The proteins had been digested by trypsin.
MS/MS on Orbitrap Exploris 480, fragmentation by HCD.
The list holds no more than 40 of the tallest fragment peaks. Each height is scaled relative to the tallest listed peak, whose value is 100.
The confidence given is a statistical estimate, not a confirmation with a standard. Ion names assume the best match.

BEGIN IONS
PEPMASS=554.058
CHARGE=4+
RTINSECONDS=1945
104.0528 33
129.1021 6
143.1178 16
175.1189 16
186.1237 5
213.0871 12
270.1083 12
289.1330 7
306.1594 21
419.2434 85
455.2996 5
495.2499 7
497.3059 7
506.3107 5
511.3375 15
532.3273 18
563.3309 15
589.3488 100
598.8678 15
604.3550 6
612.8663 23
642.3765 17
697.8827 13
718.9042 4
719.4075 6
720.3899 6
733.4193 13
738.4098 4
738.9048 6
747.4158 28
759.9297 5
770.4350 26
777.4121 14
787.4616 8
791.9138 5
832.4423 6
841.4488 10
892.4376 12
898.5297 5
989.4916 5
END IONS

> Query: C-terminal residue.
That is arginine (R).

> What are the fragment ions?
175.12 (y1); 306.16 (y2); 419.24 (y3); 532.33 (y4); 589.35 (y5); 720.39 (y6); 777.41 (y7); 892.44 (y8); 989.49 (y9); 495.25 (y9++); 511.34 (b4); 642.38 (b5); 770.44 (b6); 898.53 (b7); 506.31 (b8++); 563.33 (b9++); 612.87 (b10++); 718.90 (b12++); 747.42 (b13++); 841.45 (b15++); 289.13 (y2-NH3); 497.31 (b8-H2O++); 604.36 (b10-NH3++); 738.41 (b13-H2O++); 738.90 (b13-NH3++); 832.44 (b15-H2O++); 213.09 (internal PD); 270.11 (internal PDG); 455.30 (internal KLNV); 104.05 (M immonium); 719.41 (b12++ iso1)

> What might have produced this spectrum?
LRQIMQKLNVPDGMGIIMR (99%)

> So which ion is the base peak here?
m/z 589.3488 is due to y5, that is, the last 5 residues (GIIMR), charge 1+.

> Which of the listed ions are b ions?
b4, b5, b6, b7, b8, b9, b10, b12, b13 and b15.

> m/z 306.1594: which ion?
The ion at m/z 306.1594 is y2, corresponding to the last 2 residues (MR), charge 1+.